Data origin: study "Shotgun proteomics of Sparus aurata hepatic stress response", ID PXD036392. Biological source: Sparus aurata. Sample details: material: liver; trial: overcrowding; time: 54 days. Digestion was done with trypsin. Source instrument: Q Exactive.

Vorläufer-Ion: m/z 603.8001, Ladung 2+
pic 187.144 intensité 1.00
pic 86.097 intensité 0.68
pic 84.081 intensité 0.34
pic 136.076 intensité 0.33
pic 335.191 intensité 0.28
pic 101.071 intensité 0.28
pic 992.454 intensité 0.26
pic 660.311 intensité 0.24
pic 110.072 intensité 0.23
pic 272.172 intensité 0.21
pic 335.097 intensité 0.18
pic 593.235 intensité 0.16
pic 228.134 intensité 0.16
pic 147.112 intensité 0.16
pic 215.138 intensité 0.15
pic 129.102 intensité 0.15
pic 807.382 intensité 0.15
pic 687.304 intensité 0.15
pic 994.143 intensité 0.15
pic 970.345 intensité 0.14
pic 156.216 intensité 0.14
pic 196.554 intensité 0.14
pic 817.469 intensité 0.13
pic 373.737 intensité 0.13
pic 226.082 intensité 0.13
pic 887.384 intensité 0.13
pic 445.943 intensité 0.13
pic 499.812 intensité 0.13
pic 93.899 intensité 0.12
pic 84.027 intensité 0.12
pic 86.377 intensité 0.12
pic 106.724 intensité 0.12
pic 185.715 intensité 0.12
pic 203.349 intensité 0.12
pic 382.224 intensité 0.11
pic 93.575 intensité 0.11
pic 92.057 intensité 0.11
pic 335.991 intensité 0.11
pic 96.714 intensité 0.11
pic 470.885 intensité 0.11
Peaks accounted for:
ion	m/z
imm(L/I)	86.097
imm(Q)	101.071
a2	187.144
b2	215.138
y2	272.172
y5	660.311
y6	807.382
y8	992.454
Rank 1: TLNAFEQMPR [0.90]
Modified residues: none | Monoisotopic mass: 1205.5863 Da | Error: -0.5 ppm | Intensity explained: 38% | Source protein: Amine oxidase (AOC3, A0A671UNM2) | Location: 255-264 | Species: Sparus aurata | Order taken from the database: T1-L2, N3-A4, E6-M8, P9-R10